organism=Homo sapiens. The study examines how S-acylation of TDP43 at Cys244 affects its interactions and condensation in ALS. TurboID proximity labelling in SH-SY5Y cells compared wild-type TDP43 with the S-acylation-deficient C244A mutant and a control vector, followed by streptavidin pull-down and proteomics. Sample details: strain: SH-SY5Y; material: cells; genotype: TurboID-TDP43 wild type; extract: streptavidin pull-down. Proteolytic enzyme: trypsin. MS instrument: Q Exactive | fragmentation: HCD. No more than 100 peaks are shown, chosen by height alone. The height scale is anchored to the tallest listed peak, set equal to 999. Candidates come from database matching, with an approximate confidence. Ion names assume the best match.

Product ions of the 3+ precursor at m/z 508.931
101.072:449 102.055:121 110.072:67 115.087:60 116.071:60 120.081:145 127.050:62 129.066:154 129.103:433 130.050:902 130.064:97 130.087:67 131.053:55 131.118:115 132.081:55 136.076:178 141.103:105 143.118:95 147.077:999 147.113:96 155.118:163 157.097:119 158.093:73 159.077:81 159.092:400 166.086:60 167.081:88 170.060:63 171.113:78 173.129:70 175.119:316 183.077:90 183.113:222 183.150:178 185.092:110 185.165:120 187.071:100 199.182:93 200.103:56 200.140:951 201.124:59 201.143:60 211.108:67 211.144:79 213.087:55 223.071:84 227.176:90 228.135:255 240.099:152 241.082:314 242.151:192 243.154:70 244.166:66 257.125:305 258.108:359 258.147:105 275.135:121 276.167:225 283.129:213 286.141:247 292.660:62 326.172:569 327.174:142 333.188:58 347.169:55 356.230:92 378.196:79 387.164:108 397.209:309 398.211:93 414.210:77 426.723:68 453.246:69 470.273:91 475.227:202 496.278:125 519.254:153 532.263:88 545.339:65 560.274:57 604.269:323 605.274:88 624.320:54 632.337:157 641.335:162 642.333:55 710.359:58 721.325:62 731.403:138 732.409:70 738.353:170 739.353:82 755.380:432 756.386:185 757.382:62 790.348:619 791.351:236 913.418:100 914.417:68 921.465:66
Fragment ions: 147.077 y1, 275.135 y2, 560.274 y5, 200.140 b2, 356.230 b4, 470.273 b5, 292.660 b6++, 641.335 b7, 755.380 b8, 378.196 b8++, 426.723 b9++, 129.066 y1-H2O, 130.050 y1-NH3, 257.125 y2-H2O, 258.108 y2-NH3, 183.113 b2-NH3, 120.081 b3-H2O++, 453.246 b5-NH3, 738.353 b8-NH3, 532.263 b11-NH3++, 228.135 int. AGV, 286.141 int. DAV, 326.172 int. PLD, 397.209 int. PLDA, 496.278 int. PLDAV, 101.072 immonium Q, 131.053 y1-NH3 isotope, 201.143 b2 isotope, 327.174 int. PLD isotope, 398.211 int. PLDA isotope, 642.333 b7 isotope, 739.353 b8-NH3 isotope, 756.386 b8 isotope, 757.382 b8 2nd isotope
Best candidate: KAGVNNGNPLDAVQQ
Estimated confidence: 99%
Calculated monoisotopic mass: 1523.7692 Da
Intensity explained: 49%
Backbone bonds with an ion: 10 of 14
Protein match: Streptavidin (P22629)
Species: Streptomyces avidinii
Measured neutral mass: 1523.771 Da